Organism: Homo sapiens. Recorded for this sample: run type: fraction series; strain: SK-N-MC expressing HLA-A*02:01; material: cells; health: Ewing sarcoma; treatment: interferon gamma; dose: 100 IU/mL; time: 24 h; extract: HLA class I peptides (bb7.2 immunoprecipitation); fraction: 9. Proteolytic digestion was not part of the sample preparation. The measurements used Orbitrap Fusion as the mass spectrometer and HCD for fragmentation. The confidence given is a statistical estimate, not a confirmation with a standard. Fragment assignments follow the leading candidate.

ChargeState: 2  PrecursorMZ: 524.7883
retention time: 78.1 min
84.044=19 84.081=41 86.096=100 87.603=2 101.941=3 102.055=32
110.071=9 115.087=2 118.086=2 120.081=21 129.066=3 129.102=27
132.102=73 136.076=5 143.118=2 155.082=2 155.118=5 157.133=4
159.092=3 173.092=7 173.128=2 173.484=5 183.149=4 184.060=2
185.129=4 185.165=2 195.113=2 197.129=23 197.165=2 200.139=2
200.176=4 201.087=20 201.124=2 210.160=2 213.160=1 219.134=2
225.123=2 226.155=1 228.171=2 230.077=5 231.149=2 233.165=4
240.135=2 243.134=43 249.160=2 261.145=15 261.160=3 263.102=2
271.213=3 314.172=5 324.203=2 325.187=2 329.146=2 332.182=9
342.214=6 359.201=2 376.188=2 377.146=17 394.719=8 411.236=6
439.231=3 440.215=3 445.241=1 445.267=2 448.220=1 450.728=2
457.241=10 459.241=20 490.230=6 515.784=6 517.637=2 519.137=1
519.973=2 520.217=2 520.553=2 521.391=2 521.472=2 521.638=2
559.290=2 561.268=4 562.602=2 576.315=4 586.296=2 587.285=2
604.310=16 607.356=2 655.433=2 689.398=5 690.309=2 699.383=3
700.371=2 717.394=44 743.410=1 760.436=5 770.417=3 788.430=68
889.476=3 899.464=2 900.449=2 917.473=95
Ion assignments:
84.044  imm E-H2O
84.081  imm K-NH3
86.096  imm L/I
102.055  imm E
120.081  imm F
132.102  y1
157.133  internal-LA-CO
173.092  internal-AE-CO
185.129  internal-LA
200.176  a2
201.087  internal-AE
210.160  b2-H2O
228.171  b2
230.077  internal-ND
233.165  internal-FL-CO
243.134  y2-H2O
261.145  y2
261.160  internal-FL
263.102  internal-DF
314.172  y3-H2O
324.203  b3-H2O
325.187  b3-NH3
329.146  internal-VND
332.182  y3
342.214  b3
359.201  b6(2+)
376.188  internal-DFL
377.146  internal-NDF
394.719  b7(2+)
439.231  b4-H2O
440.215  b4-NH3
445.267  y4
450.728  b8-NH3(2+)
457.241  b4
459.241  b8(2+)
490.230  internal-NDFL
515.784  parent-H2O(2+)
576.315  a5
586.296  b5-H2O
587.285  b5-NH3
604.310  b5
689.398  a6
699.383  b6-H2O
700.371  b6-NH3
717.394  b6
760.436  a7
770.417  b7-H2O
788.430  b7
889.476  a8
899.464  b8-H2O
900.449  b8-NH3
917.473  b8
Putative IDs:
- KVNDFLAEI, probability 99%
Modifications: none
Calculated mass: 1047.5601 Da
Precursor error: +1.9 ppm
Cleavages seen: 7 of 8
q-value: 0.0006
Protein: Cytoskeleton-associated protein 5 (CKAP5, Q14008)
Taxon: Homo sapiens
Precursor neutral mass: 1047.562 Da